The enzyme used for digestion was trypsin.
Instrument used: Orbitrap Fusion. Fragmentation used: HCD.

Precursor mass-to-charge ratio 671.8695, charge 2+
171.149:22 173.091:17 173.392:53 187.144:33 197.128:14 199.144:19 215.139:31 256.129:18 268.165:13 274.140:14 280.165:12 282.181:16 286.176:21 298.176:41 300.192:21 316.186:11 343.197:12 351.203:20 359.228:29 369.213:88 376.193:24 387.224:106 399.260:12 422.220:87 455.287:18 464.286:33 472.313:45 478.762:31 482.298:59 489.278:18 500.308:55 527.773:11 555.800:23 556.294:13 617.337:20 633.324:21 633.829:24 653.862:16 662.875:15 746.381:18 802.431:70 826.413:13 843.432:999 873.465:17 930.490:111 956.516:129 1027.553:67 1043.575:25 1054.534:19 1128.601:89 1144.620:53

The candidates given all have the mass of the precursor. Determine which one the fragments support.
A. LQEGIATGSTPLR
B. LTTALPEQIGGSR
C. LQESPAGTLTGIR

Option: B; peptide: LTTALPEQIGGSR. The matched b and y ions number 1 for A, 14 for B and 0 for C.

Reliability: 0.99
Fragment annotation: 173.091 -> int TA, 187.144 -> a2, 197.128 -> b2-H2O, 215.139 -> b2, 256.129 -> int TTA-H2O, 268.165 -> int TAL-H2O, 274.140 -> int TTA, 282.181 -> int ALP, 286.176 -> int TAL, 298.176 -> b3-H2O, 316.186 -> b3, 359.228 -> a4, 369.213 -> b4-H2O, 376.193 -> y4, 387.224 -> b4, 422.220 -> y8^2, 472.313 -> a5, 478.762 -> y9^2, 482.298 -> b5-H2O, 489.278 -> y5, 500.308 -> b5, 555.800 -> y11-H2O^2, 556.294 -> y11-NH3^2, 617.337 -> y6, 746.381 -> y7, 826.413 -> y8-NH3, 843.432 -> y8, 956.516 -> y9, 1027.553 -> y10, 1128.601 -> y11